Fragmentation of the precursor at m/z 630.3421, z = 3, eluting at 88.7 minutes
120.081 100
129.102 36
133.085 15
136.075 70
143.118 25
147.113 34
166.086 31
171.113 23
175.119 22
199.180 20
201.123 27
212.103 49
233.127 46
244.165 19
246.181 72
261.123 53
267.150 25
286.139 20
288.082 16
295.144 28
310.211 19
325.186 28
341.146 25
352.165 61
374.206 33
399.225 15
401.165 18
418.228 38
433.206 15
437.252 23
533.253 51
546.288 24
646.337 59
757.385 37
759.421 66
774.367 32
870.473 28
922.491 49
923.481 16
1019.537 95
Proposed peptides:
1. LGLDFPNLPYLIDGDVK (very high)
Modified residues: none
Chemical formula: C89H137N19O26
Error: +3.3 ppm
Backbone bonds with an ion: 12 of 16
Assigned peaks:
147.113: y1
246.181: y2
418.228: y4
533.253: y5
646.337: y6
759.421: y7
922.491: y8
1019.537: y9
171.113: b2
399.225: b4
546.288: b5
757.385: b7
870.473: b8
129.102: y1-H2O
143.118: a2
212.103: internal-PN
233.127: internal-PY-CO
261.123: internal-PY
286.139: internal-GLD
288.082: internal-DGD
325.186: internal-PNL
374.206: internal-LPY
401.165: internal-IDGD
433.206: internal-GLDF
120.081: immonium F
136.075: immonium Y

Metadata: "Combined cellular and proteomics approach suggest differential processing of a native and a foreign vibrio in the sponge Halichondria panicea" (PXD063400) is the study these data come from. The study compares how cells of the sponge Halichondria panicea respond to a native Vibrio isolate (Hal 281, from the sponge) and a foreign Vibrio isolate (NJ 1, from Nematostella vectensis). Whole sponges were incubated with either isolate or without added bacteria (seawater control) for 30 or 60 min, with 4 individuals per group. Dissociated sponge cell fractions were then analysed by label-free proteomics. Digestion was done with trypsin. The mass spectrometer used was Q Exactive Plus, with HCD as the fragmentation method.